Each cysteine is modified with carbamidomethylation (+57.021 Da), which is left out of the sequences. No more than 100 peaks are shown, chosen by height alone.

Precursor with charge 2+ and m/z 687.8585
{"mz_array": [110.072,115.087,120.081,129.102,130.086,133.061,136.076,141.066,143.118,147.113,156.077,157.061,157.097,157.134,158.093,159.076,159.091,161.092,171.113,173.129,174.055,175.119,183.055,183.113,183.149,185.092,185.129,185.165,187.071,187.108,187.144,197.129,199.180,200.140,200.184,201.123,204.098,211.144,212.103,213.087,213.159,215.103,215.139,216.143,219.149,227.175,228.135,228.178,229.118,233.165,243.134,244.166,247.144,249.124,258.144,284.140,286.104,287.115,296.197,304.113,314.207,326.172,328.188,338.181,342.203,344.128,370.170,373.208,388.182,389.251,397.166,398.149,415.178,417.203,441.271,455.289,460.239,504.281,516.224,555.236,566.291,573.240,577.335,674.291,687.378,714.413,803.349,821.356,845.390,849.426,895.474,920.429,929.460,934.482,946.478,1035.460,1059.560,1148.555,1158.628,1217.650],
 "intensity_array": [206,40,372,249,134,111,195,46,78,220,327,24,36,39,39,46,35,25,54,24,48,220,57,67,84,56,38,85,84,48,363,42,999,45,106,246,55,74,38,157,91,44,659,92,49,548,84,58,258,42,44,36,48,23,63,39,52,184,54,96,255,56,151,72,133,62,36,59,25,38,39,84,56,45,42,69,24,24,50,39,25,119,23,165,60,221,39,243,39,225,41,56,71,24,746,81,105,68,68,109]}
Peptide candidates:
1) LILDVFTGTQMH | firm, 99%
Mods: none
Chemical formula: C62H99N15O18S
Calculated monoisotopic mass: 1373.7013 Da
Mass error: +0.8 ppm
Cleavages seen: 10 of 11
Neutral mass: 1373.702 Da
Specificity: one end was not made by the enzyme
Residues whose order the peaks leave open: none
Peaks accounted for:
156.08: y1
287.12: y2
415.18: y3
516.22: y4
573.24: y5
674.29: y6
821.36: y7
920.43: y8
1035.46: y9
1148.56: y10
227.18: b2
455.29: b4
397.17: y3-H2O
398.15: y3-NH3
555.24: y5-H2O
803.35: y7-H2O
199.18: a2
328.19: internal LDV
342.20: internal ILD
388.18: internal TGTQ
441.27: internal ILDV
110.07: immonium H
120.08: immonium F
200.18: a2 isotope
228.18: b2 isotope

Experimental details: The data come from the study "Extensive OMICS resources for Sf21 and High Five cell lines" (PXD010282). Species listed for the study: Spodoptera frugiperda and Trichoplusia ni. Conditions of this sample: strain: Sf21; material: cells; extract: tryptic peptides, high pH reversed-phase prefractionated; method: MaxQuant Andromeda peak list, HCD FTMS. Proteins were subjected to digestion with trypsin. Where isotope peaks gave a fragment's charge, it was converted to its singly charged m/z.